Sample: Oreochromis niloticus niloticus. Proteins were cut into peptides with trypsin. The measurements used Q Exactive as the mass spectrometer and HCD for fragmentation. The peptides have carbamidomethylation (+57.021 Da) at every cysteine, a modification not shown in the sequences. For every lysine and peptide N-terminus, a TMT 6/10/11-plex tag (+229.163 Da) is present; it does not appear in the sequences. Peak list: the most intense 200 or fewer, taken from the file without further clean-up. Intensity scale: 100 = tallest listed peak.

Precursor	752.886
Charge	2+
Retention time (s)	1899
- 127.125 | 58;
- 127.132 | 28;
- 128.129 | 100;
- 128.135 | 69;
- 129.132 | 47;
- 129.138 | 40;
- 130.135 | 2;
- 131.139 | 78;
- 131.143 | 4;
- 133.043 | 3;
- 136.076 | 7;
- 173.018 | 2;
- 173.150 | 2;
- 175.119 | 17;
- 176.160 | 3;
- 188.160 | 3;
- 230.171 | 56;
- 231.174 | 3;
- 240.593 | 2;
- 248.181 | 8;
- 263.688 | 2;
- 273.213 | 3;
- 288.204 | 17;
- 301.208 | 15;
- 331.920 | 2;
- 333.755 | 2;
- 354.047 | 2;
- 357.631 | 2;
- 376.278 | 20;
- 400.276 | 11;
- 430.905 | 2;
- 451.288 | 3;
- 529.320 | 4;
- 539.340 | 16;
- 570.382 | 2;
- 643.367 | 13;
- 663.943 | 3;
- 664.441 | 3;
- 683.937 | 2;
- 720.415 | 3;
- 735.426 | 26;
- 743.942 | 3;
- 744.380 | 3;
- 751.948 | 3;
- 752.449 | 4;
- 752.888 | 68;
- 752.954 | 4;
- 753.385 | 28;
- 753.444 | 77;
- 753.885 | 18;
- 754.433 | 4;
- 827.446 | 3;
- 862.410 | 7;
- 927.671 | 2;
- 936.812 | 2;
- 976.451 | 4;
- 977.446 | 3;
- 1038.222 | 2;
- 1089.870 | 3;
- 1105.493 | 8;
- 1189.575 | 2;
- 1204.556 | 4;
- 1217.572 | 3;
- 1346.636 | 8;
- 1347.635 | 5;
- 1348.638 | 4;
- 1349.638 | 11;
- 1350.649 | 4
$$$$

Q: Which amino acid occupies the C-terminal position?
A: That is arginine (R).

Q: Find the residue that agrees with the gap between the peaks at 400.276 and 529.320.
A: The residue mass of glutamate (E) is 129.043, which matches the gap of 129.044.

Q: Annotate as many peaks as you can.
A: [(127.125, "reporter"), (127.132, "reporter"), (128.129, "reporter"), (128.135, "reporter"), (129.132, "reporter"), (129.138, "reporter"), (130.135, "reporter"), (131.139, "reporter"), (131.143, "reporter"), (133.043, "imm(C(cam))"), (175.119, "y1"), (230.171, "whole tag"), (231.174, "whole tag+i"), (273.213, "a1"), (288.204, "y2"), (301.208, "b1"), (400.276, "b2"), (529.320, "b3"), (643.367, "b4"), (744.380, "p-17^2"), (752.888, "p^2"), (753.385, "p^2+i"), (753.885, "p^2+2i"), (827.446, "b6"), (862.410, "y7"), (976.451, "y8"), (977.446, "y8+i"), (1105.493, "y9"), (1189.575, "a9"), (1204.556, "y10"), (1217.572, "b9")]

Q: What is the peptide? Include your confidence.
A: AVENPSCTEIR
Confidence: near certain, 99%
Other candidates: nothing close

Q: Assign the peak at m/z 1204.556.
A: For m/z 1204.556, the assignment is y10: the last 10 residues (VENPSCTEIR), charge 1+.